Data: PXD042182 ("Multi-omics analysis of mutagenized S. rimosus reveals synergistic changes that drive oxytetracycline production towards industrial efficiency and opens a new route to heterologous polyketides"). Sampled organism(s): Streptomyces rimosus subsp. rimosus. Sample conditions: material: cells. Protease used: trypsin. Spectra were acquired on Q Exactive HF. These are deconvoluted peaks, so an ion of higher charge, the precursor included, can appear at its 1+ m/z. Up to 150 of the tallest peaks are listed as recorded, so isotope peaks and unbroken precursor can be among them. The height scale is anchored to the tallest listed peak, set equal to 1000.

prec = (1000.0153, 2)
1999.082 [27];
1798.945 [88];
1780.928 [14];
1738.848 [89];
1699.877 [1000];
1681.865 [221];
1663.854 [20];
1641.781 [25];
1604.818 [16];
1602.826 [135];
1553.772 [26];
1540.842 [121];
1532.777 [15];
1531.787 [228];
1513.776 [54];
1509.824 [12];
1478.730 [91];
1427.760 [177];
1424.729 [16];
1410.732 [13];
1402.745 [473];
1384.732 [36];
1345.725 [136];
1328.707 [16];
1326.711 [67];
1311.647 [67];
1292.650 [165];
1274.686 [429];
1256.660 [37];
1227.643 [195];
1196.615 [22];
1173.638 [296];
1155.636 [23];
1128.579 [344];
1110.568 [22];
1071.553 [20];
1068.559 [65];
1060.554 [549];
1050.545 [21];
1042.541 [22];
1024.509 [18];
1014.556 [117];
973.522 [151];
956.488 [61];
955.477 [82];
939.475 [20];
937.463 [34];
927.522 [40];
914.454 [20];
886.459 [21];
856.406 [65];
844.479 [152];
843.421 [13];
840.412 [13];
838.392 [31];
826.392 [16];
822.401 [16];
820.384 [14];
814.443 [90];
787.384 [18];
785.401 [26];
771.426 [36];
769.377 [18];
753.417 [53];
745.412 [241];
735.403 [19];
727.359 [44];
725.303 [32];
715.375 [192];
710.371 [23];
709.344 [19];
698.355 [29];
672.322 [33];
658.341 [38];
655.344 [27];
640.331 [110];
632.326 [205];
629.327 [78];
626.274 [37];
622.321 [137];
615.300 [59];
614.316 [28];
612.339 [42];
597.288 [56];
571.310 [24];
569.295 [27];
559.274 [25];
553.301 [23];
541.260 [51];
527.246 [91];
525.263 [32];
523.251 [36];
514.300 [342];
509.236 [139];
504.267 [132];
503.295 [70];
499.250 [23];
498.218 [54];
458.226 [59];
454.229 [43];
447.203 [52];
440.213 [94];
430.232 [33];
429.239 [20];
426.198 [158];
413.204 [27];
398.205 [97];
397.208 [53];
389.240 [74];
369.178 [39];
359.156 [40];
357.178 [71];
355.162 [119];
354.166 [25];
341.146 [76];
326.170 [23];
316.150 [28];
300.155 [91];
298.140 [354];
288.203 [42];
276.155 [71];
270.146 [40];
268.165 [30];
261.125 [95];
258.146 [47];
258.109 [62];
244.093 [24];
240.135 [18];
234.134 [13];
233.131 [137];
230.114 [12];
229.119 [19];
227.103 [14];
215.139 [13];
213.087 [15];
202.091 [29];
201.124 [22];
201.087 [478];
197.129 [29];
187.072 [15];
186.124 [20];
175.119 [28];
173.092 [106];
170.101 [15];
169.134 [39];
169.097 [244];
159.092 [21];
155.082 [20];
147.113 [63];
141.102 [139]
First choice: AEVPAEGATLSEVIQDLEK - very strong, 99%
Modifications: none; Theoretical neutral mass: 1998.0157 Da; Error: +0.2 ppm; Explained intensity: 60%; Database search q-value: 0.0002; From protein: Sulfur carrier protein CysO (cysO1, A0ABY3Z2F5); Protein's organism: Streptomyces rimosus; Precursor neutral mass: 1998.016 Da; Order not fixed by the main ion series: A1-E2
Ions assigned:
* 1699.877 = y16
* 1060.554 = y9
* 201.087 = b2
* 1402.745 = y13
* 1274.686 = y11
* 298.140 = PAE internal
* 1173.638 = y10
* 169.097 = PA internal
* 745.412 = y6
* 1531.787 = y14
* 1681.865 = y16-H2O
* 632.326 = y5
* 426.198 = PAEGA internal
* 844.479 = y7
* 973.522 = y8
* 141.102 = PA-CO internal
* 1345.725 = y12
* 1602.826 = y15
* 504.267 = y4
* 355.162 = PAEG internal
* 173.092 = a2
* 300.155 = b3
* 1478.730 = b15-NH3
* 527.246 = PAEGAT internal
* 1798.945 = y17
* 629.327 = y11-NH3²⁺
* 389.240 = y3
* 276.155 = y2
* 357.178 = IQD internal
* 147.113 = y1
* 258.109 = AEG internal
* 615.300 = y5-NH3
* 597.288 = b6
* 1513.776 = y14-H2O
* 397.208 = b4
* 258.146 = y2-H2O
* 359.156 = EGAT internal
* 169.134 = VP-CO internal
* 1384.732 = y13-H2O
* 268.165 = VPA internal
* 197.129 = VP internal
* 202.091 = b2 13C
* 614.316 = y5-H2O
* 316.150 = SEV internal
* 569.295 = a6
* 244.093 = QD internal
* 1155.636 = y10-H2O
* 326.170 = EVP internal
* 201.124 = LS internal
* 1042.541 = y9-H2O
* 939.475 = b10
* 229.119 = EV internal
* 1328.707 = y12-NH3
* 826.392 = b9
* 187.072 = EG internal
* 1532.777 = y14 13C
* 170.101 = PA internal 13C
* 1780.928 = y17-H2O
* 215.139 = TL internal
* 230.114 = GAT internal